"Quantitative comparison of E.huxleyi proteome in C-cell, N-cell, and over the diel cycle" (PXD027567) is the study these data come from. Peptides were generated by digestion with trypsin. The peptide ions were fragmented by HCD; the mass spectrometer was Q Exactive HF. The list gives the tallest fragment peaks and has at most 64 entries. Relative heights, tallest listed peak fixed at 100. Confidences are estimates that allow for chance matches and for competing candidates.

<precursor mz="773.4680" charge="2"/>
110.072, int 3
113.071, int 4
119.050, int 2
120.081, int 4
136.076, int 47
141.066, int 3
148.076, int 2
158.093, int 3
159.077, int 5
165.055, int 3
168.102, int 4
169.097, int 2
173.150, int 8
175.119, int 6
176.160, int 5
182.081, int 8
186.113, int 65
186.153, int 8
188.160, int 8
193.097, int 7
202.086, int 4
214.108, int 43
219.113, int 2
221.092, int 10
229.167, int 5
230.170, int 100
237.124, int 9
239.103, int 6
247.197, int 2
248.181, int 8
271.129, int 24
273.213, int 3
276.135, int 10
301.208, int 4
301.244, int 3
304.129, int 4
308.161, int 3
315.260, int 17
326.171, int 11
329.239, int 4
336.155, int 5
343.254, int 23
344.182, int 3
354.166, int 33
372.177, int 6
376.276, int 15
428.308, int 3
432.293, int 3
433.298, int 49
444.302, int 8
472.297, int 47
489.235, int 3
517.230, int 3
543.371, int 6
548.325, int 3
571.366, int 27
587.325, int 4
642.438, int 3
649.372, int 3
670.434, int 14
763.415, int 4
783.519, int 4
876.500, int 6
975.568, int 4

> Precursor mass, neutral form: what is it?
1544.921 Da = 2 × (m/z − 1.00728).

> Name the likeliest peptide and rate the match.
(+229.16)-LEVVLNTDGK(+229.16)
Confidence: 99%
Next best: none found

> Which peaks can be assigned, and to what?
cleaved tag at 230.170 | a(1) at 315.260 | b(1) at 343.254 | y(1) at 376.276 | y(2) at 433.298 | a(2) at 444.302 | b(2) at 472.297 | a(3) at 543.371 | y(3) at 548.325 | b(3) at 571.366 | a(4) at 642.438 | y(4) at 649.372 | b(4) at 670.434 | y(5) at 763.415 | b(5) at 783.519 | y(6) at 876.500 | y(7) at 975.568

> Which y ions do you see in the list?
y1, y2, y3, y4, y5, y6 and y7.

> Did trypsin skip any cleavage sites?
The peptide contains none.